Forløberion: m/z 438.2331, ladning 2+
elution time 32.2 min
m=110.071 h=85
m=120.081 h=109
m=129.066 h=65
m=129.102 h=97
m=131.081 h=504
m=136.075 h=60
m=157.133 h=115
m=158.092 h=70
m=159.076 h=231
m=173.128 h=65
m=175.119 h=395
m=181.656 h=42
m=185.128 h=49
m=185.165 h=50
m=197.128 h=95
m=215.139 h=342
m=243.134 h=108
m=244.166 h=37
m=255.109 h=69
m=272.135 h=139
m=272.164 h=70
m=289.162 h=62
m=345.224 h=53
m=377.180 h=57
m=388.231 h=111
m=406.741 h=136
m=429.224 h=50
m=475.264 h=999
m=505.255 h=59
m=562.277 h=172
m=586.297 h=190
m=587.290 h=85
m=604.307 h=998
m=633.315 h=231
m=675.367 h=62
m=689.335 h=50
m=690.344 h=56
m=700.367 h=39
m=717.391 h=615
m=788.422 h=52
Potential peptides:
1) SALESVNR, 99%
Modified residues: none; Chemical formula: C35H62N12O14; Error: +0.9 ppm; Intensity explained: 69%; Backbone bonds with an ion: 7 of 7; From protein: Enoyl-[acyl-carrier-protein] reductase [NADH] (inhA, P9WGR1); Taxon: Mycobacterium tuberculosis; Observed mass: 874.452 Da
Interpreted peaks: a2 at 131.081; internal AL-CO at 157.133; y1-NH3 at 158.092; b2 at 159.076; y1 at 175.119; internal AL at 185.128; a3 at 244.166; y2-NH3 at 272.135; b3 at 272.164; y2 at 289.162; y3 at 388.231; precursor-H2O^2+ at 429.224; y4 at 475.264; y5-H2O at 586.297; y5 at 604.307; y6-NH3 at 700.367; y6 at 717.391; y7 at 788.422
Apparently also in the isolation window: EIAGC[+57.0215]VAR (2+, m/z 438.22): b2 at 243.134; y3 at 345.224; y4 at 505.255; y5 at 562.277; y6 at 633.315

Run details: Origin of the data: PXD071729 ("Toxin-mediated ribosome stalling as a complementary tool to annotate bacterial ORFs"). Taxon: Mycobacterium tuberculosis H37Rv. Proteolysis was carried out with trypsin. The instrument in this experiment was Orbitrap Eclipse.